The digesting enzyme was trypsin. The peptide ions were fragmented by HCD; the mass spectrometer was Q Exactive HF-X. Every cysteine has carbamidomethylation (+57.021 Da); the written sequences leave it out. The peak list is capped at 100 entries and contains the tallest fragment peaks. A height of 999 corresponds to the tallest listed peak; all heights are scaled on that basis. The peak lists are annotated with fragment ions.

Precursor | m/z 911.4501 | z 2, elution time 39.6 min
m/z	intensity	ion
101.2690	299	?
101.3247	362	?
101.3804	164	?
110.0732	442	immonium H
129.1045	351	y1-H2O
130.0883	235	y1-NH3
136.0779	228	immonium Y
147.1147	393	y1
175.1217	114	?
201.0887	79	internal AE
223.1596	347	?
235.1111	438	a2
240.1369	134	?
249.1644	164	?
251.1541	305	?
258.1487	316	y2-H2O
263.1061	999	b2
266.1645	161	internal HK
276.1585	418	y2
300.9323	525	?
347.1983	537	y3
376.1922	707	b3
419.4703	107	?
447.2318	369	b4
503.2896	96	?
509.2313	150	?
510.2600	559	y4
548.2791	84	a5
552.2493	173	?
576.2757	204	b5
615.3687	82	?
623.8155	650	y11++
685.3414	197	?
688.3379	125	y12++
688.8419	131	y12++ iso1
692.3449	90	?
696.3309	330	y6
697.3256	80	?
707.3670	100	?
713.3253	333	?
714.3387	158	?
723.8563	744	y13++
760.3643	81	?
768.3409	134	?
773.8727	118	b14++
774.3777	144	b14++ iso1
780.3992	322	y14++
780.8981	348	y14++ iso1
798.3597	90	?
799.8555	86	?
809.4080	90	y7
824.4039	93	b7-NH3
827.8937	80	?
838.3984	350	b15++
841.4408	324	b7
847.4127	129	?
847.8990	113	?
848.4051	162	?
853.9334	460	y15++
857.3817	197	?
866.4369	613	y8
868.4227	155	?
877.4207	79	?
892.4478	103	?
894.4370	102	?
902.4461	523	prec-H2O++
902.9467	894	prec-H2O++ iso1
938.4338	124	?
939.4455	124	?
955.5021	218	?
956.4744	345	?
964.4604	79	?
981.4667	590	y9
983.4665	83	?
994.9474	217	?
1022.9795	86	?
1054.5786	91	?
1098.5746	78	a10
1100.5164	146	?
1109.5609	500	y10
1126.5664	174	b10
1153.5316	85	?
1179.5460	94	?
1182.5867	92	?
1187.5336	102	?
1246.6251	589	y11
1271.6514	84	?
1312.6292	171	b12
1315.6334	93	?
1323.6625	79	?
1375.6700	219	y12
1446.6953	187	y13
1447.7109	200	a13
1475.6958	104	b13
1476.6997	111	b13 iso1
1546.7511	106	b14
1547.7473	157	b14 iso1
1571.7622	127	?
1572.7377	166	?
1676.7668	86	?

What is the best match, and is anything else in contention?
1. DFIAEHKDGLGEYAEK - 99%

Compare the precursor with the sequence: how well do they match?
Since the calculated m/z is 911.4363, the error works out to +15.1 ppm.

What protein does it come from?
Isoleucyl-tRNA synthetase (BTBSAS_30070, A0A291KEF0, Brochothrix thermosphacta), residues 24 to 39.

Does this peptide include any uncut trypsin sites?
1; cleavage was missed after K7.